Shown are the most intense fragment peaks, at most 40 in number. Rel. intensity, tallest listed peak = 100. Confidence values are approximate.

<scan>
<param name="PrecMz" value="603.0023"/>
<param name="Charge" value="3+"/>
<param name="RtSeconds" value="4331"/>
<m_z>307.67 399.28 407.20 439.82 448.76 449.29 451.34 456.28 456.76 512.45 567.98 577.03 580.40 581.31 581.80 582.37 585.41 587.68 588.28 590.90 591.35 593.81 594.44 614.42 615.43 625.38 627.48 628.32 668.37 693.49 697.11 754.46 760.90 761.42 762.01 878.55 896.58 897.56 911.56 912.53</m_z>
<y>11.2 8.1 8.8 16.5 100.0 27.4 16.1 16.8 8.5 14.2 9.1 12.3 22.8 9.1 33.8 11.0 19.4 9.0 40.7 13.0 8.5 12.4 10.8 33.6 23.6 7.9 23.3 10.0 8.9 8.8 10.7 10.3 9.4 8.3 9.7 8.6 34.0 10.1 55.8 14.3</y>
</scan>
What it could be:
* [TMTpro]-YLSGGEPTAPEIIR | 90%
Mods: a TMTpro tag on the N-terminus
Elemental formula: C75[13C]7H132N18[15N]2O25
Calculated monoisotopic mass: 1805.9848 Da
Precursor mass error: +0.1 ppm
Cleavages seen: 3 of 13
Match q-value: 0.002
Precursor neutral mass: 1805.985 Da
Annotation: 448.76 [y8++], 512.45 [y4-H2O], 581.80 [b9-H2O++], 590.90 [b9++], 627.48 [y5], 628.32 [y5 M+1], 668.37 [b3], 896.58 [y8], 897.56 [y8 M+1], 911.56 [b6], 912.53 [b6 M+1]

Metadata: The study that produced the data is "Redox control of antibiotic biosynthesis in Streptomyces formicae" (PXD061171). This one is from Streptomyces formicae. The sample: material: whole-cell biomass; medium: SFM agar; time: 5 days growth. The proteins underwent trypsin digestion. Run on Orbitrap Eclipse, fragmented with CID. Fragment m/z values are accurate only to about 0.5.